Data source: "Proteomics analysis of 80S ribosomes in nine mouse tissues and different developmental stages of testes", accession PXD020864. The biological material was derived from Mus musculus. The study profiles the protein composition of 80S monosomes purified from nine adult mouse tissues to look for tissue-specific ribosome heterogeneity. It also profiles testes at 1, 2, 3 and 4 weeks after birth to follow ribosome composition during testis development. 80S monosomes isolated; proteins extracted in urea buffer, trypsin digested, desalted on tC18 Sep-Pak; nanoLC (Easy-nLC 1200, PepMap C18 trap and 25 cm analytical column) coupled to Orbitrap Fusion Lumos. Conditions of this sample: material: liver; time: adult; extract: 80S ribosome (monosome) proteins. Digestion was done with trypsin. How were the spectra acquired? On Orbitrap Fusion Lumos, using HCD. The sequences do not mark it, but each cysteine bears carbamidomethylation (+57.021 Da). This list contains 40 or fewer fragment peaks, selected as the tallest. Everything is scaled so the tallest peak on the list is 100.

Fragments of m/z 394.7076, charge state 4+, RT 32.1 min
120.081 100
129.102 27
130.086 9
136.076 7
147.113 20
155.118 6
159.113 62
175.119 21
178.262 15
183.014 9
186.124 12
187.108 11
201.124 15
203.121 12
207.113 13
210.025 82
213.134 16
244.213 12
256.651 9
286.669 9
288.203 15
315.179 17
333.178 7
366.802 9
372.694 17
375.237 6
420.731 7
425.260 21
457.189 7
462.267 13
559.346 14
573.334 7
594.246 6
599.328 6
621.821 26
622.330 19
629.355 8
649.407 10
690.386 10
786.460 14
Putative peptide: FSVSTMHHFGLGKK [90%]
Modifications: none | Theoretical neutral mass: 1574.8028 Da | Explained intensity: 34% | Protein match: Cytochrome P450 (Cyp2d22, Q9JKY7) | Position in protein: 137-150
Fragment assignments:
| m/z | ion |
|---|---|
| 120.08 | Imm-F |
| 129.10 | y1-H2O |
| 621.82 | y11++ |
| 147.11 | y1 |
| 786.46 | y7 |
| 462.27 | y8++ |
| 207.11 | a2 |
| 649.41 | y6 |
| 130.09 | y1-NH3 |
| 457.19 | STMH internal |